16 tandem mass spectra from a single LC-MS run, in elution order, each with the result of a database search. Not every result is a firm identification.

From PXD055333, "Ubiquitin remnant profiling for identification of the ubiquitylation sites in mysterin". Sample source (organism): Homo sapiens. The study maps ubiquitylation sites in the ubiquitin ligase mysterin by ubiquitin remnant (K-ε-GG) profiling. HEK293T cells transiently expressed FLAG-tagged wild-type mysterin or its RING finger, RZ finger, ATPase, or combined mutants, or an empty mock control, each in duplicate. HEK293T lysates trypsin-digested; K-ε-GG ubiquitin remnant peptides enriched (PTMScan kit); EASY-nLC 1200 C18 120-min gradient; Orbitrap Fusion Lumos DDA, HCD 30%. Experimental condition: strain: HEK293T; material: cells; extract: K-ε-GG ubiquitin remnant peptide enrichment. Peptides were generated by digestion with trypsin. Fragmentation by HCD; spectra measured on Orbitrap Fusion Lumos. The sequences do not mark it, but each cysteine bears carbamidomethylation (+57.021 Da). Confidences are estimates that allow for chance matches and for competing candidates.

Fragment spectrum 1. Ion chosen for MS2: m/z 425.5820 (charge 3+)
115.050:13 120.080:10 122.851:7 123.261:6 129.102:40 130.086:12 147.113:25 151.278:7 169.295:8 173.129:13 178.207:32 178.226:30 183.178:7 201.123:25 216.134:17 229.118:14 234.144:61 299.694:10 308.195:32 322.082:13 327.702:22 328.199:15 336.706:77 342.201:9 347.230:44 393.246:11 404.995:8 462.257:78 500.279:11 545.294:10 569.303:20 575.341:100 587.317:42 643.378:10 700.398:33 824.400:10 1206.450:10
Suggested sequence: K(+114.04)KESILDLSK, 70% or KK(+114.04)ESILDLSK, 30%
Precursor neutral mass: 1273.724 Da
Matched peaks for the first candidate:
- y1-H2O, 129.102
- y1-NH3, 130.086
- y1, 147.113
- internal SI-CO, 173.129
- internal SI, 201.123
- y2-H2O, 216.134
- internal LD, 229.118
- y2, 234.144
- internal ILD, 342.201
- y3, 347.230
- y4, 462.257
- b3, 500.279
- b4-H2O, 569.303
- y5, 575.341
- b4, 587.317
- b5, 700.398

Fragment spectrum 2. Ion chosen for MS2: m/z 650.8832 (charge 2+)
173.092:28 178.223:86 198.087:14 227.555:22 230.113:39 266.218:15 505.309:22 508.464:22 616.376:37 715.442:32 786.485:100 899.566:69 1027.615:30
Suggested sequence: TATQLAVNK(+114.04)IK, 85% or TATQLAVNKIK(+114.04), 15%
Calculated monoisotopic mass: 1299.7510 Da; Precursor error: +0.6 ppm; Precursor neutral mass: 1299.752 Da; Order taken from the database: T1-A2, N8-K11
Matched peaks for the first candidate:
- b2, 173.092
- internal TQ, 230.113
- y4, 616.376
- y5, 715.442
- y6, 786.485
- y7, 899.566
- y8, 1027.615

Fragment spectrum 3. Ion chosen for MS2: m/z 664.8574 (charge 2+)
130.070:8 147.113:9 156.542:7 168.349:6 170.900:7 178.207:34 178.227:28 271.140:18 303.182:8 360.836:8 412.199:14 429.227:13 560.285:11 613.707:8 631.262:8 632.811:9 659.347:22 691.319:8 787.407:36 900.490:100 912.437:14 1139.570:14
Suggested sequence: WK(+114.04)LQVQEQR, 99%
Calculated monoisotopic mass: 1327.6997 Da; Precursor error: +0.4 ppm; Precursor neutral mass: 1327.700 Da; Order taken from the database: W1-K2, Q6-E7, Q8-R9
Matched peaks:
- y2, 303.182
- b2-NH3, 412.199
- b2, 429.227
- y4, 560.285
- y5, 659.347
- y6, 787.407
- y7, 900.490

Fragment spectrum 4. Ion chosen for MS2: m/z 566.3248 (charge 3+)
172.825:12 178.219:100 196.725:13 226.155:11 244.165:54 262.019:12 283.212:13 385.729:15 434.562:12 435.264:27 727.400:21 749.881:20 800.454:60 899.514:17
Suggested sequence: KIDQK(+114.04)AVDSQILPK, 55% or K(+114.04)IDQKAVDSQILPK, 35%
Precursor neutral mass: 1695.953 Da
Matched peaks for the first candidate:
- y2-H2O, 226.155
- y2, 244.165
- b5, 727.400
- y7, 800.454
- y8, 899.514

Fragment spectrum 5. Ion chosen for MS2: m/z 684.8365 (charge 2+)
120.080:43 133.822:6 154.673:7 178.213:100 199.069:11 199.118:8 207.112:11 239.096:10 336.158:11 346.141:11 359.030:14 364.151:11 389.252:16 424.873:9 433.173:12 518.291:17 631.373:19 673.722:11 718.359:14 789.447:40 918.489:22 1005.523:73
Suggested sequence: (+42.01)-SSFSESALEK(+114.04)K, 95%
Calculated monoisotopic mass: 1367.6569 Da; Precursor error: +1.1 ppm; Precursor neutral mass: 1367.658 Da; Order taken from the database: S1-F3, S6-A7, K10-K11
Matched peaks:
- immonium F, 120.080
- b2-H2O, 199.069
- a3, 336.158
- b3-H2O, 346.141
- b3, 364.151
- y2, 389.252
- b4-H2O, 433.173
- y3, 518.291
- y4, 631.373
- y6, 789.447
- y7, 918.489
- y8, 1005.523

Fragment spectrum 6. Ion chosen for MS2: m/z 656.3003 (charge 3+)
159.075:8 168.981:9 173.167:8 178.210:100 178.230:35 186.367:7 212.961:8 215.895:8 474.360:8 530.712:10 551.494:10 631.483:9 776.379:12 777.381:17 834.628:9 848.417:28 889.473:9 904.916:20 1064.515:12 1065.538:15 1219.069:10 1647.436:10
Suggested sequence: SAGTQGDMEK(+114.04)ADMVDGIK, 60%
Precursor neutral mass: 1965.879 Da
Matched peaks:
- b2, 159.075
- y7, 777.381
- y8, 848.417
- y16^2+, 904.916

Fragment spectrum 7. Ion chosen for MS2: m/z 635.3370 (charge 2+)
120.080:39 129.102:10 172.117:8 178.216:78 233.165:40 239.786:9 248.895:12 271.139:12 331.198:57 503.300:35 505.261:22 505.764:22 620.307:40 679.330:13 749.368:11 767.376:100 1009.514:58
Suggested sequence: FLK(+114.04)FGMTPSK, 90%
Calculated monoisotopic mass: 1268.6587 Da; Precursor error: +0.6 ppm; Precursor neutral mass: 1268.659 Da; Order taken from the database: F1-L2, G5-T7, P8-K10
Matched peaks:
- immonium F, 120.080
- y1-H2O, 129.102
- a2, 233.165
- y3, 331.198
- b3, 503.300
- y8^2+, 505.261
- y8^2+ M+1, 505.764
- y6, 620.307
- y7-H2O, 749.368
- y7, 767.376
- y8, 1009.514

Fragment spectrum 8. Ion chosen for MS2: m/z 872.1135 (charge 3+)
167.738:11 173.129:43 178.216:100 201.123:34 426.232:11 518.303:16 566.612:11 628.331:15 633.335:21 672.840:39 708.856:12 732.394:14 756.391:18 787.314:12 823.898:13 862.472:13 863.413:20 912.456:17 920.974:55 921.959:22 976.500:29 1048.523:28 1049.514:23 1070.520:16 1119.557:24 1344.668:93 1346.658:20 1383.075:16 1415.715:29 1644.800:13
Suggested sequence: TVTSGSIQPVTQAPQAGQMVDTK(+114.04)R, 90%
Calculated monoisotopic mass: 2613.3181 Da; Precursor error: +0.2 ppm; Precursor neutral mass: 2613.319 Da; Order taken from the database: T1-V2, T3-Q8, P9-V10, T11-Q12, P14-Q15, G17-M19, T22-R24
Matched peaks:
- a2, 173.129
- b2, 201.123
- internal SIQP, 426.232
- y3, 518.303
- b7-H2O, 628.331
- y4, 633.335
- y11^2+, 672.840
- y5, 732.394
- b8-H2O, 756.391
- y16-NH3^2+, 912.456
- y16^2+, 920.974
- y17-NH3^2+, 976.500
- y8, 1048.523
- y9, 1119.557
- y11, 1344.668
- y12, 1415.715
- y14, 1644.800

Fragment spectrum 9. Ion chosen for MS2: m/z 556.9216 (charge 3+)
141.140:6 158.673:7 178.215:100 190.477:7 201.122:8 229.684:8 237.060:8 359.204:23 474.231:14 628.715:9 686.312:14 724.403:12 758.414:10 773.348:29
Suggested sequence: YDLDFK(+114.04)SPDDPSR, 90%
Calculated monoisotopic mass: 1667.7427 Da; Precursor error: +0.1 ppm; Precursor neutral mass: 1667.743 Da; Order taken from the database: Y1-K6, P8-D9, P11-R13
Matched peaks:
- y3, 359.204
- y4, 474.231
- y6, 686.312
- y7, 773.348

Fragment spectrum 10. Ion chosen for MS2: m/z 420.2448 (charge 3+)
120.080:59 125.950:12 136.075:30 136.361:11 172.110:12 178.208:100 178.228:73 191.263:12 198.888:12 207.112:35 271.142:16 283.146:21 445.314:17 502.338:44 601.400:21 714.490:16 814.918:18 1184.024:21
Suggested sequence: FYSFLVLK(+114.04)K, 80% or FYSFLVLKK(+114.04), 10%
Precursor neutral mass: 1257.713 Da
Matched peaks for the first candidate:
- immonium F, 120.080
- immonium Y, 136.075
- a2, 283.146
- y3, 502.338
- y4, 601.400
- y5, 714.490

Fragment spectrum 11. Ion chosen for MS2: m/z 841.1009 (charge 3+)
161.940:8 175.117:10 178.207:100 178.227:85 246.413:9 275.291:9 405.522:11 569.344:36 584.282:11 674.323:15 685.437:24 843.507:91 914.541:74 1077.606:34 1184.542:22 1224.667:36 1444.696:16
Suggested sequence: K(+114.04)VQVPNCDEIFYAGTGNLLLR, 90%
Calculated monoisotopic mass: 2520.2795 Da; Precursor error: +0.5 ppm; Precursor neutral mass: 2520.281 Da; Order taken from the database: K1-V4, P5-E9, G14-T15, G16-L20
Matched peaks:
- y1, 175.117
- b4, 569.344
- y6, 685.437
- y8, 843.507
- y9, 914.541
- y10, 1077.606
- b9, 1184.542
- y11, 1224.667
- b11, 1444.696

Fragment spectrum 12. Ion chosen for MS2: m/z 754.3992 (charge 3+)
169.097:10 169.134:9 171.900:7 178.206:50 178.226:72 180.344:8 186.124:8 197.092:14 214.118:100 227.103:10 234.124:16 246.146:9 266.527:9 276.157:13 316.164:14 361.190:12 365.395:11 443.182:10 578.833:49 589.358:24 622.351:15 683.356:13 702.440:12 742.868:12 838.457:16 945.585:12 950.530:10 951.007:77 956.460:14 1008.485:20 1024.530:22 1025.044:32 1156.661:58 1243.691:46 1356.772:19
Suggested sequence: VNFPENGFLSPDK(+114.04)LSLLEK, 90%
Calculated monoisotopic mass: 2260.1739 Da; Precursor error: +0.8 ppm; Precursor neutral mass: 2260.176 Da; Order taken from the database: V1-N2, P4-F8, P11-K13, S15-L17, E18-K19
Matched peaks:
- a2, 186.124
- b2-NH3, 197.092
- b2, 214.118
- internal PE, 227.103
- y2, 276.157
- b3, 361.190
- y9^2+, 578.833
- y5, 589.358
- y10^2+, 622.351
- y6, 702.440
- y16^2+, 951.007
- y17^2+, 1024.530
- y9, 1156.661
- y10, 1243.691
- y11, 1356.772

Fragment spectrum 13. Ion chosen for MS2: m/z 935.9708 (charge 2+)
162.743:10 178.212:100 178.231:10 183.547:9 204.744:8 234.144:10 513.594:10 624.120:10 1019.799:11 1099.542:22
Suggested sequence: EITWK(+114.04)DFVNNYLSK, 60%
Precursor neutral mass: 1869.927 Da
Matched peaks:
- y2, 234.144
- y9, 1099.542

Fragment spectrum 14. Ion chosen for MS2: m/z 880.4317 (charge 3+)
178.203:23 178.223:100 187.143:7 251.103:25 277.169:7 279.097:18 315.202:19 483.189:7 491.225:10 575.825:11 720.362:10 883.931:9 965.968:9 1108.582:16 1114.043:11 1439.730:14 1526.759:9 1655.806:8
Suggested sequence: DYFGLLFQESPEQK(+114.04)NWLDPAK, 90%
Calculated monoisotopic mass: 2638.2704 Da; Precursor error: +1.1 ppm; Precursor neutral mass: 2638.273 Da; Order taken from the database: D1-Y2, F3-G4, F7-Q8, P11-D18, P19-K21
Matched peaks:
- a2, 251.103
- b2, 279.097
- y3, 315.202
- b4, 483.189
- y11^2+, 720.362
- y14-NH3^2+, 883.931
- y15^2+, 965.968
- y11, 1439.730
- y12, 1526.759
- y13, 1655.806

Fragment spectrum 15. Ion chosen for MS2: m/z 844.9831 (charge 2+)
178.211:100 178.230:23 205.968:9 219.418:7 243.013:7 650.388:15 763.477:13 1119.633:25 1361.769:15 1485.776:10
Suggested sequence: (+42.01)-ATLK(+114.04)DQLIYNLLK, 90%
Calculated monoisotopic mass: 1687.9509 Da; Precursor error: +0.5 ppm; Precursor neutral mass: 1687.952 Da; Order taken from the database: A1-L3, D5-L7, Y9-K13
Matched peaks:
- y5, 650.388
- y6, 763.477
- y9, 1119.633
- y10, 1361.769

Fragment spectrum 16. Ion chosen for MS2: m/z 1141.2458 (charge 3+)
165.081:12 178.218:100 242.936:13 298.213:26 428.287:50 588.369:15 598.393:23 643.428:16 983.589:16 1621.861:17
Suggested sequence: AILVVFANK(+114.04)QDMEQAMTSSEMANSLGLPALK, 60%
Precursor neutral mass: 3420.716 Da
Matched peaks:
- b3, 298.213
- y4, 428.287
- y6, 598.393
- y10, 983.589